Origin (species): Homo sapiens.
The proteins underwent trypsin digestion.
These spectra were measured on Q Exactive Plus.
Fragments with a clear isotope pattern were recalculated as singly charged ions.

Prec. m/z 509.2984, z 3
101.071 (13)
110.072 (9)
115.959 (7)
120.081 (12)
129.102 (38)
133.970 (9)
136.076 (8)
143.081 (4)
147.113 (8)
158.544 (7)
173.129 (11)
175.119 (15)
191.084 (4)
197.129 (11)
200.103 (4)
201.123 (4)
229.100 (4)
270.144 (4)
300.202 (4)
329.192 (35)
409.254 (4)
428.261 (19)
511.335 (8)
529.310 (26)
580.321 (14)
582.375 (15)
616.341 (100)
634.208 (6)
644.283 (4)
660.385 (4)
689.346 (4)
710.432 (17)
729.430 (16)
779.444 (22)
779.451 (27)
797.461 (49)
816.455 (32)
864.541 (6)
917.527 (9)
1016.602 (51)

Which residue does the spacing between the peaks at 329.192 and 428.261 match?
The residue matching the gap of 99.069 is valine (V), residue mass 99.068.

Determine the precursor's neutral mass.
Neutral mass = 3 × (m/z − 1.00728) = 1524.873 Da.

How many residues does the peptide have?
Length: 14 residues.

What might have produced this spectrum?
LRLQAQSLSTVGPR, confident, 99%

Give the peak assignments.
y1 (175.119), y3 (329.192), y4 (428.261), y5 (529.310), y6 (616.341), y7 (729.430), y8 (816.455), b4 (511.335), b5 (582.375), b6 (710.432), b7 (797.461), b7-H2O (779.451), SL-CO internal (173.129), QA internal (200.103), SL internal (201.123), Imm-Q (101.071)